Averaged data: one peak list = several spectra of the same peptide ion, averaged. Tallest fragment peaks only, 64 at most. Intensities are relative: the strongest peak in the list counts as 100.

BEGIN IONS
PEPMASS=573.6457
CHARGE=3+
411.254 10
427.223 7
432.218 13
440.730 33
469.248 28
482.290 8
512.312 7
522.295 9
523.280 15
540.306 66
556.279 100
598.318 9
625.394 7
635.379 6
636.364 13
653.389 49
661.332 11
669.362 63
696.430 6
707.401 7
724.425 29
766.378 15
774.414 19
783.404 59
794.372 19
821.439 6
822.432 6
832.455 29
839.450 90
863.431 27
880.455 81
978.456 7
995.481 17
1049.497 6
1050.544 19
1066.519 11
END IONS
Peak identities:
- 469.248: y(3) +FFR
- 556.279: y(4) +S
- 669.362: y(5) +L
- 783.404: y(6) +N
- 880.455: y(7) +P
- 440.730: y(7)^2
- 995.481: y(8) +D
- 1066.519: y(9) +A
- 427.223: b(4)
- 540.306: b(5) +L
- 653.389: b(6) +L
- 724.425: b(7) +A
- 839.450: b(8) +D
- 1050.544: b(10) +PN
- 766.378: y(6)-17
- 863.431: y(7)-17
- 432.218: y(7)-17^2
- 978.456: y(8)-17
- 1049.497: y(9)-17
- 522.295: b(5)-18
- 523.280: b(5)-17
- 635.379: b(6)-18
- 636.364: b(6)-17
- 707.401: b(7)-17
- 821.439: b(8)-18
- 512.312: a(5)
- 625.394: a(6)
- 696.430: a(7)
- 411.254: internal-PSLL
- 482.290: internal-PSLLA
Rank 1: KNPSLLADPNLSFFR
Confidence: confident
Alternative assignments: none found
Calculated monoisotopic mass: 1717.9152 Da | Explained intensity: 90% | Order not fixed by the main ion series: K1-S4, F13-R15

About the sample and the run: Species sampled: Zea mays. The fragments were produced by CID.